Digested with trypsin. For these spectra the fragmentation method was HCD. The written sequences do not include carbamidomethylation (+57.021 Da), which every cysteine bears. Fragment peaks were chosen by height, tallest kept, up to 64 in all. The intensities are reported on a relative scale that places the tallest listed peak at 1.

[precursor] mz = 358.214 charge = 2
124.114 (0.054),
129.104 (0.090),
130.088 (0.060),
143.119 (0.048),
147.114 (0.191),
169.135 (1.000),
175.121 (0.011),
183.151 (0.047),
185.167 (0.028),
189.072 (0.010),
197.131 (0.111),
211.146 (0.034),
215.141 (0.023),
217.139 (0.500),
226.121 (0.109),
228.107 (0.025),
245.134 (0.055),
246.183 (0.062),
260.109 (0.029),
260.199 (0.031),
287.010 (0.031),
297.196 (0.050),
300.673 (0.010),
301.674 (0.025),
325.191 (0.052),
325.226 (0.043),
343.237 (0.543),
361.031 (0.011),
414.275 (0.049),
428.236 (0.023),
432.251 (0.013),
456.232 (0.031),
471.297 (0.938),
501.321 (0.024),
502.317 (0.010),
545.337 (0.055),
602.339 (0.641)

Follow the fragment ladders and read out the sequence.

With a charge of 2+, the precursor at m/z 358.214 amounts to 714.413 Da as a neutral molecule.

y-ion series, C-terminus onward, starting at 19.018 (water plus a proton):
y1 147.114: +128.096 = K
y2 246.183: +99.069 = V
y3 343.237: +97.054 = P
y4 414.275: +71.038 = A
y5 471.297: +57.022 = G
y6 602.339: +131.042 = M
Difference between MH+ and the last y ion: 113.08 = L/I

Answer: the peptide is LMGAPVK, with calculated mass 714.410 Da. The mass differences alone cannot distinguish L from I.

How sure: very high
Annotation: y1-H2O at 129.10, y1-NH3 at 130.09, y1 at 147.11, PV-CO internal at 169.14, MG internal at 189.07, PV internal at 197.13, a2 at 217.14, GAP internal at 226.12, b2 at 245.13, y2 at 246.18, MGA internal at 260.11, y6++ at 301.67, GAPV internal at 325.19, y3-H2O at 325.23, y3 at 343.24, y4 at 414.28, y5 at 471.30, y6 at 602.34